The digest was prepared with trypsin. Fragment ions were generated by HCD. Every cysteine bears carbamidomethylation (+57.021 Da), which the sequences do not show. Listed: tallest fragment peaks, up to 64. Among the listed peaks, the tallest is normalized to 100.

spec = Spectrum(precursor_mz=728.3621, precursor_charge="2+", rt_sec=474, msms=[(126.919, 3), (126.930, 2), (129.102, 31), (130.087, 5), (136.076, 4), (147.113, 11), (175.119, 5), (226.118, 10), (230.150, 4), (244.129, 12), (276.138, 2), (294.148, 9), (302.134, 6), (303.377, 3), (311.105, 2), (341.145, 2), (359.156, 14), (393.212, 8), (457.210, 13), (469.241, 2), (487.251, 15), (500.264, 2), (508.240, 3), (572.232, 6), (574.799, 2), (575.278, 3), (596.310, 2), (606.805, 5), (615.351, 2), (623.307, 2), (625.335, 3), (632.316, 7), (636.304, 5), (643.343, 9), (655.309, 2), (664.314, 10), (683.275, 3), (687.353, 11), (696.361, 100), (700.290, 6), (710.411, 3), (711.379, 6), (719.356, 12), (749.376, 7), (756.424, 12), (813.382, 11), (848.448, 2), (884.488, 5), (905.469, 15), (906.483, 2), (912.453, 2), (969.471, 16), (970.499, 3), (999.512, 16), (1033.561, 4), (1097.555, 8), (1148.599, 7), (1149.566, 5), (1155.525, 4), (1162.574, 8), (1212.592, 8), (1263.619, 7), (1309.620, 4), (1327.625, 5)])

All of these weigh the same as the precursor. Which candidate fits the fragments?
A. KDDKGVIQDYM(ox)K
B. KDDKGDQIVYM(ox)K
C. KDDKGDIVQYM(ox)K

Result: A, KDDKGVIQDYM(ox)K.

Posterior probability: 99%
Peak identities: y1 147.113 | y2 294.148 | y3 457.210 | y4 572.232 | y5 700.290 | y6 813.382 | y7 912.453 | y8 969.471 | y9 1097.555 | y10 1212.592 | y10(2+) 606.805 | y11 1327.625 | y11(2+) 664.314 | b2 244.129 | b3 359.156 | b4 487.251 | b6 643.343 | b7 756.424 | b8 884.488 | b9 999.512 | b9(2+) 500.264 | b10 1162.574 | b11 1309.620 | b11(2+) 655.309 | y1-H2O 129.102 | y1-NH3 130.087 | y2-CH4SO 230.150 | y2-H2O 276.138 | y3-CH4SO 393.212 | y4-CH4SO 508.240 | y5-NH3 683.275 | y7-CH4SO 848.448 | y8-CH4SO 905.469 | y9-CH4SO 1033.561 | y10-CH4SO 1148.599 | y10-CH4SO(2+) 574.799 | y11-CH4SO 1263.619 | y11-CH4SO(2+) 632.316 | b2-H2O 226.118 | b3-H2O 341.145 | b4-H2O 469.241 | b6-H2O 625.335 | parent-CH4SO(2+) 696.361 | parent-H2O(2+) 719.356 | int YM(ox) 311.105 | imm. Y 136.076